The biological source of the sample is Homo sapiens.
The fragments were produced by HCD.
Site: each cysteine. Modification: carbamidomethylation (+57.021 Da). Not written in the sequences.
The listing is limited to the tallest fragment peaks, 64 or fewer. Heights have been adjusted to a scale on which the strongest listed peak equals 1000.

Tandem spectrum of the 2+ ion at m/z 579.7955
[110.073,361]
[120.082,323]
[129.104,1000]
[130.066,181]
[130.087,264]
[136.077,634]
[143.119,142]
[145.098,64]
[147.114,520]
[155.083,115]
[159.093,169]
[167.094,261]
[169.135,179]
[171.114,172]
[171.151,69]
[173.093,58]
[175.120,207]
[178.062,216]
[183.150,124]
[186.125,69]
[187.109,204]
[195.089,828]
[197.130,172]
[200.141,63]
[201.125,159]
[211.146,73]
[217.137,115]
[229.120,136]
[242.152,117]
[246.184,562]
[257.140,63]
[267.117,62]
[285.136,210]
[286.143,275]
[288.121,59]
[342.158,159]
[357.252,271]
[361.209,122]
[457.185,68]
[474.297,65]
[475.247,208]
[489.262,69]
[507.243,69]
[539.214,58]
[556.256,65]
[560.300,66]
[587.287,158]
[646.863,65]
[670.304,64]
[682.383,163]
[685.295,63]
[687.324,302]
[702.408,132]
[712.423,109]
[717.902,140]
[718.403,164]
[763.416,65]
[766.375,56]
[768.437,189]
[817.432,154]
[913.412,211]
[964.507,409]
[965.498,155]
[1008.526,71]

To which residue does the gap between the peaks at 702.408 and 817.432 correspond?
Measured gap 115.024 versus residue mass 115.027: a match to aspartate (D).

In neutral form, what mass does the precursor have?
1157.576 Da, the result of (m/z minus 1.00728) times 2.

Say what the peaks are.
H immonium	110.07
F immonium	120.08
y(1)-H2O	129.10
y(1)-NH3	130.09
y(1)	147.11
a(2)	167.09
b(2)	195.09
y(2)	246.18
b(3)	342.16
y(3)	361.21
b(4)	457.19
y(4)	474.30
b(5)	556.26
b(6)	685.30
y(6)	702.41
y(7)	817.43
b(8)	913.41
y(8)	964.51

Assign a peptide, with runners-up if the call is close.
GHFDVEIDVK
How sure: 99%

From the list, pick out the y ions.
y1, y2, y3, y4, y6, y7 and y8.